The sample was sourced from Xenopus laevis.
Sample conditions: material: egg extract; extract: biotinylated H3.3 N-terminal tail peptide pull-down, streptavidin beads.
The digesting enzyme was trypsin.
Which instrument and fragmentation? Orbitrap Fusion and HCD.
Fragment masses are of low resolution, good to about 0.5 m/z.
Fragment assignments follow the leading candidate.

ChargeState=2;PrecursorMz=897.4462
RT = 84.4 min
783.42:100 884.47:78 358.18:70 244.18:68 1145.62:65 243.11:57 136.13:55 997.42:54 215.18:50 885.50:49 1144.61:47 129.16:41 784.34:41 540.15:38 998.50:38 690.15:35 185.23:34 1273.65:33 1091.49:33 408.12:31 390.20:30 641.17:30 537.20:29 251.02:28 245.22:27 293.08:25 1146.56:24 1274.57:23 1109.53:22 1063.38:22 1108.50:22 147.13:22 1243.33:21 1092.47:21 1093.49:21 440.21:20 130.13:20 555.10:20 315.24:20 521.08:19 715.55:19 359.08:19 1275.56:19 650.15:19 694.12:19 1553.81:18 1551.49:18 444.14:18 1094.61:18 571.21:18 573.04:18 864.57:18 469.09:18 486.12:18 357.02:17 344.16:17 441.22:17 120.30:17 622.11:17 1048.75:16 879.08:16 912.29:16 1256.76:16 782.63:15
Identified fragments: 147.13 y_1 +K, 244.18 y_2 +P, 315.24 y_3 +A, 444.14 y_4 +E, 783.42 y_7 +PLE, 884.47 y_8 +T, 997.42 y_9 +L, 1144.61 y_10 +F, 573.04 y_10++, 1273.65 y_11 +E, 243.11 b_2 +IE, 358.18 b_3 +D, 521.08 b_4 +Y, 650.15 b_5 +E, 1108.50 b_9, 129.16 y_1-H2O, 215.18 a_2, 136.13 Y immonium, 359.08 b_3 M+1, 784.34 y_7 M+1, 885.50 y_8 M+1, 998.50 y_9 M+1, 1274.57 y_11 M+1
Peptide matches:
  IEDYEFLTPLEEAPK, high, 95%
PTMs: none
Mass error: +0.4 ppm
Explained intensity: 50%
Backbone bonds with an ion: 12 of 14
Observed mass: 1792.878 Da
Order not shown by the fragments: I1-E2, L10-E11